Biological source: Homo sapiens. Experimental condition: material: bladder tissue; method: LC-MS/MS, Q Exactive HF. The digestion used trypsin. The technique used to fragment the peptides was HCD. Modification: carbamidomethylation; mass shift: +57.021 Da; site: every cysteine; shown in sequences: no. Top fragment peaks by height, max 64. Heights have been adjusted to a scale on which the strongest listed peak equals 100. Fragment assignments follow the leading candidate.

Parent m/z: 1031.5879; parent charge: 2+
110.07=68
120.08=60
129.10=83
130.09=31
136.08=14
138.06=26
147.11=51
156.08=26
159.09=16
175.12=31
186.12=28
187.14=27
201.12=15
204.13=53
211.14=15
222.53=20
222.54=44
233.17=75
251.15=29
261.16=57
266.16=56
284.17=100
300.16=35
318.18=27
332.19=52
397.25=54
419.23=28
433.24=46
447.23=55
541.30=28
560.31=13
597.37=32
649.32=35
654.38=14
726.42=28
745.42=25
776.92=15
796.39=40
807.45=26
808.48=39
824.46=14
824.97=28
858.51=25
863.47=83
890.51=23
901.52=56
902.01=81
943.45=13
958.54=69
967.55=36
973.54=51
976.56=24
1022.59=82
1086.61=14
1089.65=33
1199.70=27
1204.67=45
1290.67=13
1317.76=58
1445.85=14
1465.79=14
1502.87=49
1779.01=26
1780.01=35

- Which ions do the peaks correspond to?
  110.07 = imm(H), 120.08 = imm(F), 129.10 = y1-H2O, 130.09 = y1-NH3, 147.11 = y1, 186.12 = internal GK, 201.12 = internal SI, 233.17 = a2, 251.15 = internal IH, 261.16 = b2, 266.16 = y2-H2O, 284.17 = y2, 300.16 = internal IGE, 318.18 = b3, 397.25 = y3, 419.23 = a4, 447.23 = b4, 560.31 = b5, 597.37 = y5, 726.42 = y6, 745.42 = b7, 776.92 = b14 2+, 808.48 = y14 2+, 824.46 = b15-H2O 2+, 858.51 = b8, 863.47 = y7, 901.52 = y16 2+, 902.01 = y16 2+ isotope, 958.54 = b17 2+, 973.54 = b9, 976.56 = y8, 1022.59 = precursor-H2O 2+, 1086.61 = b10, 1089.65 = y9, 1199.70 = b11, 1204.67 = y10, 1317.76 = y11, 1445.85 = y12, 1465.79 = b13, 1502.87 = y13, 1779.01 = b16, 1780.01 = b16 isotope

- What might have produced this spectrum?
  * FIGELGKLDLIHESILHK - 0.99

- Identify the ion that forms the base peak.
  The annotation at m/z 284.17 is y2, which stands for the last 2 residues (HK), charge 1+.

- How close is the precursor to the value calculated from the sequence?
  The mass error is -0.5 ppm, as the calculated m/z is 1031.5884.